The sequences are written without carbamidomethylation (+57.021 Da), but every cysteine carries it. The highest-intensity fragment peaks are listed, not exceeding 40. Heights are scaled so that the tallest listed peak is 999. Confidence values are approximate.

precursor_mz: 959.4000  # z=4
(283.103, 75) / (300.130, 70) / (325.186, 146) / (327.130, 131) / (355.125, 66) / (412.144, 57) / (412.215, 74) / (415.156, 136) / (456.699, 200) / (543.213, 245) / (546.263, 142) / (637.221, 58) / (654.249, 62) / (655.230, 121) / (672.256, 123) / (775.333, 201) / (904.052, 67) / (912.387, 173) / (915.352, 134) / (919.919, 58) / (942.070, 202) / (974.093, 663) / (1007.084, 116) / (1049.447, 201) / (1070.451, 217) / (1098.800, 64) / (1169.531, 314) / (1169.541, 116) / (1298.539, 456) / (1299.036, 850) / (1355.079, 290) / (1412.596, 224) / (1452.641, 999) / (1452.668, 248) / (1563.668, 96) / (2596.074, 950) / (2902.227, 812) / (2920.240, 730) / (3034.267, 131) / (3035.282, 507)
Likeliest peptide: DQGNQEQDPNISN(-nh3)GEEEEEKEPGEVGTHNDNQER
Assignment confidence: unlikely, 35%
Alternative assignments: nothing close
Matched peaks: b3-H2O = 283.103, internal QGN = 300.130, internal PNI = 325.186, internal DPN = 327.130, b4 = 415.156, y7++ = 456.699, b5 = 543.213, y4 = 546.263, b6-H2O = 654.249, b6-NH3 = 655.230, b6 = 672.256, y6 = 775.333, y7 = 912.387, b8 = 915.352, y16++ = 919.919, y26+++ = 974.093, y9 = 1070.451, y10 = 1169.531, y23++ = 1298.539, y23++ M+1 = 1299.036, y24++ = 1355.079, y13 = 1452.641, y14-H2O = 1563.668, y23 = 2596.074, y26-H2O = 2902.227, y26 = 2920.240, y27 = 3035.282

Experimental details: The sample was prepared from Homo sapiens. Conditions of this sample: material: cerebrospinal fluid. Digestion protease: trypsin. The instrument was Q Exactive. The peak lists were processed by MaxQuant, which moves fragments of known charge to their 1+ m/z.